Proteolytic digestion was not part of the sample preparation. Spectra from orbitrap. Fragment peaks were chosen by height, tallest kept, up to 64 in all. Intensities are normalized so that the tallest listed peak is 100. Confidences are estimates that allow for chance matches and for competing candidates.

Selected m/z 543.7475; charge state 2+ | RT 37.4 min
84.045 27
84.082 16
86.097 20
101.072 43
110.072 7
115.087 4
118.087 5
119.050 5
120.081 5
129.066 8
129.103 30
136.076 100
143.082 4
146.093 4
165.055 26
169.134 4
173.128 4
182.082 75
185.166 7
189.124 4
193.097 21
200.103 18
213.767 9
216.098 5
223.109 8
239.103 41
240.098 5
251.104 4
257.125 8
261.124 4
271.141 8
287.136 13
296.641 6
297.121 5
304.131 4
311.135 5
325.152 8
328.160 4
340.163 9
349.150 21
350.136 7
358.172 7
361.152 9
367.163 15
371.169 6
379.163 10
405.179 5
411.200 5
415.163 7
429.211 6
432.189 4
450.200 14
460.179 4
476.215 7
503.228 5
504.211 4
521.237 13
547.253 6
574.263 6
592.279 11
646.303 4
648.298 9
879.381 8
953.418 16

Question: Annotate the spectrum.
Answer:
mz,ion
182.08,y1
239.10,y2
367.16,y3
251.10,b2
379.16,b3
450.20,b4
521.24,b5
592.28,b6
349.15,y3-H2O
350.14,y3-NH3
361.15,b3-H2O
432.19,b4-H2O
503.23,b5-H2O
504.21,b5-NH3
574.26,b6-H2O
223.11,a2
115.09,internal AA-CO
143.08,internal AA
200.10,internal QA
216.10,internal SQ
257.13,internal QQ
271.14,internal QAA
287.14,internal SQA
328.16,internal AQQ
358.17,internal SQAA
84.05,immonium Q-NH3
101.07,immonium Q
136.08,immonium Y

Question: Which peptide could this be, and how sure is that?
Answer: YSQAAAQQGY [99%]